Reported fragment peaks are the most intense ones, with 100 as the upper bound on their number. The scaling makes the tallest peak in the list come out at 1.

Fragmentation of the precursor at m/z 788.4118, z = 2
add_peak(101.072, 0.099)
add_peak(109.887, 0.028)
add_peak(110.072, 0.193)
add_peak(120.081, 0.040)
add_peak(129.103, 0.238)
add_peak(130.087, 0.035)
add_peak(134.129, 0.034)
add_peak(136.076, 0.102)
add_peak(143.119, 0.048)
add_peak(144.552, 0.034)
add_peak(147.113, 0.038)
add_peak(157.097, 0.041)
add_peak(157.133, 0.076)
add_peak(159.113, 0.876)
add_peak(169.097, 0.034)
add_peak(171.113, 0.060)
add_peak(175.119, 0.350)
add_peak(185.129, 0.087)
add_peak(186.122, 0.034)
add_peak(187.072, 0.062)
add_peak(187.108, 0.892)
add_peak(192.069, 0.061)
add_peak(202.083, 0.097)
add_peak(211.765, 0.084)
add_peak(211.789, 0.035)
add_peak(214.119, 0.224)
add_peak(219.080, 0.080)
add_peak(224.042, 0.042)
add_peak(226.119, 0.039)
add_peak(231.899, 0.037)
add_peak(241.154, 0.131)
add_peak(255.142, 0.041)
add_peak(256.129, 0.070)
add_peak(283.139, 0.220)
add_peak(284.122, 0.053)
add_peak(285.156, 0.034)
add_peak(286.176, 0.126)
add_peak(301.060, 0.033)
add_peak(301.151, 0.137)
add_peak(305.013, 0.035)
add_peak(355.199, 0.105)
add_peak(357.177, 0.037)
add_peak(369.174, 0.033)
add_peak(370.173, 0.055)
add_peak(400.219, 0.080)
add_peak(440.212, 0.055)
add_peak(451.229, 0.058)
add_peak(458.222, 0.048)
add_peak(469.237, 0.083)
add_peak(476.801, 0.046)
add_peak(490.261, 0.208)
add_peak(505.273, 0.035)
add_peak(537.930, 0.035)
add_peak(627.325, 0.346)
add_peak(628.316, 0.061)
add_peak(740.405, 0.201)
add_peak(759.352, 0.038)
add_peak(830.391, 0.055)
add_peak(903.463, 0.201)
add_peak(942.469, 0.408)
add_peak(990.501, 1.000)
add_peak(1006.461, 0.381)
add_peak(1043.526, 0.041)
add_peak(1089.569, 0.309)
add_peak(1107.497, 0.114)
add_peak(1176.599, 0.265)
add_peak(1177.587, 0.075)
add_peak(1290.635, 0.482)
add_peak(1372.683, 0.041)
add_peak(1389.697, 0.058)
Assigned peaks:
* 110.072 = imm H
* 136.076 = imm Y
* 159.113 = a(2)
* 169.097 = b(2)-H2O
* 175.119 = y(1)
* 186.122 = internal VN-CO
* 187.108 = b(2)
* 202.083 = internal NS
* 214.119 = internal VN
* 283.139 = internal VNS-H2O
* 286.176 = b(3)
* 301.151 = internal VNS
* 400.219 = b(4)
* 469.237 = b(5)-H2O
* 490.261 = y(4)
* 627.325 = y(5)
* 740.405 = y(6)
* 903.463 = y(7)
* 990.501 = y(8)
* 1089.569 = y(9)
* 1176.599 = y(10)
* 1290.635 = y(11)
* 1372.683 = y(12)-NH3
Match: SVVNSVSYIHSLDR
Chance of being right: 99%
Alternative assignments: none
Modifications: none | Monoisotopic mass: 1574.8053 Da | Precursor mass error: +2.4 ppm | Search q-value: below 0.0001 | Source protein: Pyridoxal phosphate homeostasis protein (ylmE, O31727) | Protein positions: 87-100 | Order not fixed by the main ion series: S1-V2, S11-D13

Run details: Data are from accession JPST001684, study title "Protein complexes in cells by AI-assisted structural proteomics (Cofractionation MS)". Taxonomy: Bacillus subtilis subsp. subtilis str. 168. Conditions of this sample: strain: 168. Protein digestion was performed with trypsin. Source instrument: Q Exactive.